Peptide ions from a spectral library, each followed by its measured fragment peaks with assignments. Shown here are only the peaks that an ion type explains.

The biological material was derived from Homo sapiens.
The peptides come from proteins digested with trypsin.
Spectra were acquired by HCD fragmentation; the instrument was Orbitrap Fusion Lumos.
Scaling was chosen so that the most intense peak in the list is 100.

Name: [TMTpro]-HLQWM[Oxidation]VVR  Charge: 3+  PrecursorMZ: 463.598
110.07 20 Imm-H
158.09 5 y1-17
159.09 21 Imm-W
175.12 29 y1
221.64 26 b1^2
257.16 8 y2-17
274.19 9 y2
278.18 4 b2^2
305.21 21 cleaved tag
342.21 23 b3^2
356.23 4 y3-17
373.26 12 y3
414.28 28 a1
435.25 5 b4^2
442.27 100 b1
456.29 32 y4-64
508.77 5 b5^2
520.29 7 y4
527.36 6 a2
555.36 24 b2
642.37 56 y5-64
683.42 8 b3
706.37 12 y5
770.43 27 y6-64
834.43 5 y6
883.51 14 y7-64
947.51 4 y7
Assignment confidence: 99%

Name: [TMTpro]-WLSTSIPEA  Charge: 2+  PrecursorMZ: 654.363
201.09 24 y2-18
219.10 8 y2
298.14 8 y3-18
316.15 100 y3
491.29 25 b1
604.38 29 b2
691.41 13 b3
774.45 10 b4-18
792.46 17 b4
851.49 11 a5
861.48 65 b5-18
879.49 55 b5
964.58 15 a6
974.56 21 b6-18
992.57 12 b6
Assignment confidence: 99%

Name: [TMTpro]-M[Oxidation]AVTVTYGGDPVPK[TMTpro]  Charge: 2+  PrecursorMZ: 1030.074
305.21 4 cleaved tag
451.32 8 y1
459.29 5 b2-64
523.29 5 b2
548.37 100 y2
558.36 12 b3-64
594.36 3 a3
622.36 10 b3
647.45 3 y3
659.40 9 b4-64
723.40 7 b4
744.49 40 y4
758.47 6 b5-64
822.47 8 b5
859.52 8 y5
923.52 11 b6
973.56 8 y7
998.07 21 precursor-64^2
1068.57 5 b7-18
1079.61 5 b8-64
1136.62 5 y8
1237.68 5 y9
1251.65 23 b10-64
1315.65 21 b10
1336.74 5 y10
1447.78 10 b12-64
1511.77 6 b12
Assignment confidence: 99%